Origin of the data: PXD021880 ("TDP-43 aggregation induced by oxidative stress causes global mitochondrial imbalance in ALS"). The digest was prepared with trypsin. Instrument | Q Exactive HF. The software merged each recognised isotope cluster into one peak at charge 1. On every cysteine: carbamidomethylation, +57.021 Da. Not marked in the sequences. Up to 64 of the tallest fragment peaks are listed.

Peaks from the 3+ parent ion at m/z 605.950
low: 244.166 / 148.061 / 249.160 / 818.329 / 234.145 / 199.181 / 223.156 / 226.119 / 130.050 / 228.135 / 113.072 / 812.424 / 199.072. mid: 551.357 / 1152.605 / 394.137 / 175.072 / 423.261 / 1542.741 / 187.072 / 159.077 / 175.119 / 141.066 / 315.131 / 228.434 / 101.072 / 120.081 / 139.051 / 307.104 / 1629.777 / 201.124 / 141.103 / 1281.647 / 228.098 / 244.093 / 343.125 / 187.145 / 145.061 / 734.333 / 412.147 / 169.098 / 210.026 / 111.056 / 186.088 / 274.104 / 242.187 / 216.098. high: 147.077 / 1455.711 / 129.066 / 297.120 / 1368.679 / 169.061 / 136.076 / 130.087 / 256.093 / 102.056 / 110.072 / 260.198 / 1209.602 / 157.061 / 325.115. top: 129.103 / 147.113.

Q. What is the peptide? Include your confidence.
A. EGSSSSEGRGDTDKYLK [0.99]

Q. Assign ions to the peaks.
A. 129.103 is y1-H2O, 147.113 is y1, 147.077 is int SS-CO, 1455.711 is y13, 1368.679 is y12, 169.061 is b2-H2O, 136.076 is imm Y, 130.087 is y1-NH3, 256.093 is b3-H2O, 102.056 is a1, 260.198 is y2, 157.061 is int SS-H2O, 551.357 is y4, 1152.605 is y10, 175.072 is int SS, 423.261 is y3, 1542.741 is y14, 187.072 is b2, 159.077 is a2, 1629.777 is y15, 1281.647 is y11, 343.125 is b4-H2O, 145.061 is int GS, 274.104 is b3, 242.187 is y2-H2O

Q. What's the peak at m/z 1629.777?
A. The peak at m/z 1629.777 is the ion y15, which here means the last 15 residues (SSSSEGRGDTDKYLK), charge 1+.

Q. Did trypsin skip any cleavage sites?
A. Missed cleavage count: 2; located after R9 and K14.

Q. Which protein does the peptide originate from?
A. Splicing factor, arginine/serine-rich 19 (Scaf1, Q5U4C3), residues 1137 to 1153.